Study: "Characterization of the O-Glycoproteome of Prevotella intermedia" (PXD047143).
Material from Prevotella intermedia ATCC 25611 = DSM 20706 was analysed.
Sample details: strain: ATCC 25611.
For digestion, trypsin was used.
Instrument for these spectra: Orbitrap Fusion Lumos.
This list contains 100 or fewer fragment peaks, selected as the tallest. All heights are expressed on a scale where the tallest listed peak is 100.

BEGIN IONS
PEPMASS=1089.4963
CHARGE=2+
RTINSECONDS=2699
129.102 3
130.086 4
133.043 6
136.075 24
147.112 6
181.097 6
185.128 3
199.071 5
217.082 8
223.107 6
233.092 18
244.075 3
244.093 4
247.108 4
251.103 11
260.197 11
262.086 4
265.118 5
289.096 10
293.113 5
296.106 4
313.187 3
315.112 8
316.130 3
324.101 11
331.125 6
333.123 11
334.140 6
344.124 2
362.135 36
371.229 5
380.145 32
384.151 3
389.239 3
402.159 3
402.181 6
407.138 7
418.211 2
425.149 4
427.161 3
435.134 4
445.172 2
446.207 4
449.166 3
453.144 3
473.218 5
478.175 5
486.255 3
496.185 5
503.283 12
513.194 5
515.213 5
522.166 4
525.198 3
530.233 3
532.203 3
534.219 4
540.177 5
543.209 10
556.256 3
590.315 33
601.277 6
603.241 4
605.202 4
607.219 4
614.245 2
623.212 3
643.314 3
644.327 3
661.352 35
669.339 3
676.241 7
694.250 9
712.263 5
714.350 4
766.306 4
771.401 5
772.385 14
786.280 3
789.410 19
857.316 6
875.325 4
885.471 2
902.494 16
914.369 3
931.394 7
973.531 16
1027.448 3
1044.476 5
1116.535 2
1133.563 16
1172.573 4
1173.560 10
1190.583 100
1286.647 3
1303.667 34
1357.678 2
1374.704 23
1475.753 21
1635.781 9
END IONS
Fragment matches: 147.112 [y1] | 260.197 [y2] | 389.239 [y3] | 503.283 [y4] | 590.315 [y5] | 661.352 [y6] | 789.410 [y7] | 902.494 [y8] | 973.531 [y9] | 1133.563 [y10] | 1190.583 [y11] | 1303.667 [y12] | 1374.704 [y13] | 1475.753 [y14] | 1635.781 [y15] | 251.103 [b2] | 380.145 [b3] | 543.209 [b4] | 875.325 [b7] | 129.102 [y1-H2O] | 130.086 [y1-NH3] | 371.229 [y3-H2O] | 486.255 [y4-NH3] | 644.327 [y6-NH3] | 771.401 [y7-H2O] | 772.385 [y7-NH3] | 885.471 [y8-NH3] | 1116.535 [y10-NH3] | 1172.573 [y11-H2O] | 1173.560 [y11-NH3] | 1286.647 [y12-NH3] | 1357.678 [y13-NH3] | 233.092 [b2-H2O] | 362.135 [b3-H2O] | 525.198 [b4-H2O] | 786.280 [b6-H2O] | 857.316 [b7-H2O] | 223.107 [a2] | 515.213 [a4] | 185.128 [AI internal] | 199.071 [SE-H2O internal] | 217.082 [SE internal] | 244.075 [C[Carbamidomethyl]T-H2O internal] | 244.093 [NE internal] | 262.086 [C[Carbamidomethyl]T internal] | 265.118 [EY-CO internal] | 289.096 [GC[Carbamidomethyl]A internal] | 293.113 [EY internal] | 296.106 [YC[Carbamidomethyl]-CO internal] | 313.187 [ALQ internal] | 315.112 [C[Carbamidomethyl]TA-H2O internal] | 324.101 [YC[Carbamidomethyl] internal] | 331.125 [SNE internal] | 333.123 [C[Carbamidomethyl]TA internal] | 402.159 [ASNE internal] | 402.181 [AIGC[Carbamidomethyl] internal] | 407.138 [YC[Carbamidomethyl]T-H2O internal] | 425.149 [YC[Carbamidomethyl]T internal] | 435.134 [EYC[Carbamidomethyl]-H2O internal] | 446.207 [C[Carbamidomethyl]TAI internal] | 453.144 [EYC[Carbamidomethyl] internal] | 473.218 [C[Carbamidomethyl]ALQ internal] | 496.185 [YC[Carbamidomethyl]TA internal] | 540.177 [SEYC[Carbamidomethyl] internal] | 133.043 [Imm-C(cam)] | 136.075 [Imm-Y]
Possible identities:
1. YSEYC[Carbamidomethyl]TAIGC[Carbamidomethyl]ALQASNELK: 99%
Elemental formula: C92H144N24O33S2 | Theoretical neutral mass: 2176.9769 Da | Mass error: +0.5 ppm | Matched intensity: 84% | Bonds covered: 17 of 18 | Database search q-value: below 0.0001